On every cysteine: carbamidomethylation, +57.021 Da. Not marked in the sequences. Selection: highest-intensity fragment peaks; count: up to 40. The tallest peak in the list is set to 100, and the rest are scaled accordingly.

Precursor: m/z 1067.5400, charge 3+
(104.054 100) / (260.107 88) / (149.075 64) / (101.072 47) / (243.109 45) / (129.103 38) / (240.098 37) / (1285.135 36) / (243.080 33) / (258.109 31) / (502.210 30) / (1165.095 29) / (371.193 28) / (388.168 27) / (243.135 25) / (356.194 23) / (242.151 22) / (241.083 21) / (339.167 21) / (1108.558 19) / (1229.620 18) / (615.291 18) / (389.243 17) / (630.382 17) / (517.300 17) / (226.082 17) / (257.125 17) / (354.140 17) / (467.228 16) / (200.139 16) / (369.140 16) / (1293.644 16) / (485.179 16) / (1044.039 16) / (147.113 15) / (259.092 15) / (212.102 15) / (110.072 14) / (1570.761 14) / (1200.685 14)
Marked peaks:
147.11: y1+ +K
389.24: y3+ +LE
517.30: y4+ +Q
630.38: y5+ +L
1200.69: y10+
1044.04: y17++
1108.56: y18++ +E
1165.10: y19++ +L
1229.62: y20++ +E
1293.64: y21++ +Q
260.11: b2+ +MQ
388.17: b3+ +Q
502.21: b4+ +N
615.29: b5+ +I
129.10: y1-H2O+
1285.14: y21-NH3++
243.08: b2-NH3+
485.18: b4-NH3+
240.10: internal-QE-H2O
241.08: internal-EE-H2O
242.15: internal-IQ
243.11: internal-QN
243.14: internal-EL
257.13: internal-QQ
258.11: internal-QE
259.09: internal-EE
356.19: internal-QNI
371.19: internal-IQE
101.07: immonium Q
104.05: immonium M
Possible peptides:
* MQQNIQELEEQLEEEESARQKLQLEK, highly likely
Mods: none; Chemical formula: C133H222N38O51S; Calculated mass: 3199.5667 Da; Bond coverage: 13 of 25; Protein: Myosin-9 (MYH9, P35579); Location: 941-966; Organism: Homo sapiens; Measured neutral mass: 3199.598 Da; Order not fixed by the main ion series: M1-Q2, E10-E16, S17-K21, L24-E25

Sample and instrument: The material is from Homo sapiens. Conditions of this sample: material: peripheral blood mononuclear cells; treatment: untreated control; extract: cytoplasmic proteins; method: LC-MS/MS, Q Exactive. Proteolysis: trypsin. Note that fragmentation was by HCD.